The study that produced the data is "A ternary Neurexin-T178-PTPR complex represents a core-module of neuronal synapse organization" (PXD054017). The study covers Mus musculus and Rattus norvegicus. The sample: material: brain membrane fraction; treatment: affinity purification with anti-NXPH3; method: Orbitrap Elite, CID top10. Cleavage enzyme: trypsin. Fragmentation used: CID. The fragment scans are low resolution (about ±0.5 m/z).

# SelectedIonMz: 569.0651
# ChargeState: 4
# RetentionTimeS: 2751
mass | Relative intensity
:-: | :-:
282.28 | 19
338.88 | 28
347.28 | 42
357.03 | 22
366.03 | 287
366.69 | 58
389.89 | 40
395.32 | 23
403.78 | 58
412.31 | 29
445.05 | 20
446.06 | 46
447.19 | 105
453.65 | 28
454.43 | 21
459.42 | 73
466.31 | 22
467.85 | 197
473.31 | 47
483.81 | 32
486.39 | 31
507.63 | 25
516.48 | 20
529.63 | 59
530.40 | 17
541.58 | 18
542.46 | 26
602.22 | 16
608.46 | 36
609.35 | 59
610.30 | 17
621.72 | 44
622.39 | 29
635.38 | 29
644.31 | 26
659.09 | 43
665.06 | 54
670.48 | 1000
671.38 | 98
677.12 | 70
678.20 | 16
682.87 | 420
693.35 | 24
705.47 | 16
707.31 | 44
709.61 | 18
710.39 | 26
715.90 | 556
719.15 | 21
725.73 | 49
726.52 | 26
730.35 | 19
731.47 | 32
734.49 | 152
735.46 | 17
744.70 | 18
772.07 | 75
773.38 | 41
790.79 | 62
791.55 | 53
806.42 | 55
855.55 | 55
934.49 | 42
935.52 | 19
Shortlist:
* KVAAGHELQPLAIVDQ[+0.9840]RPSSR	0.90
Formula: C98H165N31O31 | Bonds covered: 8 of 20 | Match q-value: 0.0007 | Measured neutral mass: 2272.231 Da
Peak annotations: 670.48 = y12 2+, 715.90 = y20 3+, 682.87 = y19 3+, 366.03 = y6 2+, 467.85 = b9 2+, 734.49 = y13 2+, 447.19 = y12 3+, 772.07 = b15 2+, 806.42 = b8, 855.55 = y15 2+, 934.49 = b9, 608.46 = b12 2+, 731.47 = y6, 693.35 = b7, 935.52 = b9 M+1